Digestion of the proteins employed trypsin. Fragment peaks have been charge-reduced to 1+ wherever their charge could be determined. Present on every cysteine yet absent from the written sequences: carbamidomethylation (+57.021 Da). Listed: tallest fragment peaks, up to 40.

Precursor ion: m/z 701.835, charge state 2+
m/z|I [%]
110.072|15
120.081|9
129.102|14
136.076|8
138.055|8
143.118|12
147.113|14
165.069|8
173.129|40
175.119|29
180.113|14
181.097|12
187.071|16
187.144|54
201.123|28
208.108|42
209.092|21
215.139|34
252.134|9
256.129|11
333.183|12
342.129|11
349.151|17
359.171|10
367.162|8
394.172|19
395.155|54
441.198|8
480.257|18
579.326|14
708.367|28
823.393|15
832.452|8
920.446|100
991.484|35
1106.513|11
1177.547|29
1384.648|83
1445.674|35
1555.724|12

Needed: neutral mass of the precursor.
Neutral mass: 1401.655 Da; formula: (m/z − 1.00728) × 2.

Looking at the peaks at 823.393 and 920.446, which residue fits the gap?
The match is proline (P): gap 97.053, residue mass 97.053.

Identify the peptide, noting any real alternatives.
1. QPADAPDEVFASR [0.99]

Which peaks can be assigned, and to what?
920.45 → y8
395.16 → b4-NH3
208.11 → b2-H2O
991.48 → y9
1177.55 → y11
175.12 → y1
708.37 → y6
209.09 → b2-NH3
394.17 → b4-H2O
480.26 → y4
187.07 → int(AD)
823.39 → y7
579.33 → y5
342.13 → int(PDE)
1106.51 → y10
120.08 → imm(F)
441.20 → int(PDEV)